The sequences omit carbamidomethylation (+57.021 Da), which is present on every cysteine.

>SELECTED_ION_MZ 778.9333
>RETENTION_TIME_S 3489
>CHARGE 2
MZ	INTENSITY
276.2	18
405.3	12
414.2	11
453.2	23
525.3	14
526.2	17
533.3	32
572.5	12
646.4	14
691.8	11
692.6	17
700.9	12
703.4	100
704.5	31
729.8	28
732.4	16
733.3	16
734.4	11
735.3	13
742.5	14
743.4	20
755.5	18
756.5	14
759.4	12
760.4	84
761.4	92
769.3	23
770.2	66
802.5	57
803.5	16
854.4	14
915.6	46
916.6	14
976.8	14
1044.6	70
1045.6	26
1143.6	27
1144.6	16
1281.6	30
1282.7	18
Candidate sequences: {"VGQEVEIVGIKETR": "firm, 99%"}
Modified residues: none; Formula: C67H117N19O23; Theoretical neutral mass: 1555.8570 Da; Share of listed intensity explained: 63%; Backbone bonds with an ion: 11 of 13; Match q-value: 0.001; Protein match: Elongation factor Tu (tuf, P50062); Residues: 240-253; Organism: Borreliella burgdorferi; Order not shown by the fragments: Q3-E4, T13-R14
Interpreted peaks: 276.2 y2 | 405.3 y3 | 533.3 y4 | 646.4 y5 | 703.4 y6 | 802.5 y7 | 915.6 y8 | 1044.6 y9 | 1143.6 y10 | 572.5 y10^2 | 700.9 y12^2 | 729.8 y13^2 | 414.2 b4 | 755.5 b7 | 854.4 b8 | 1281.6 b12 | 770.2 prec-H2O^2 | 704.5 y6 iso1 | 803.5 y7 iso1 | 916.6 y8 iso1 | 1045.6 y9 iso1 | 1144.6 y10 iso1 | 1282.7 b12 iso1

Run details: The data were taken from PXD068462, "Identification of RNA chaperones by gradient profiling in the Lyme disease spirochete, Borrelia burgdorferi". Sample: Borreliella burgdorferi. Conditions of this sample: run type: fraction series; strain: B31-5A4; material: cell lysate; medium: BSK-II medium; extract: glycerol gradient 10-40% fraction; fraction: fraction 5. Protease for the digest: trypsin. Instrument used: LTQ Orbitrap Velos. Fragmentation used: CID. Fragments were measured at unit resolution, so match them within 0.5 m/z.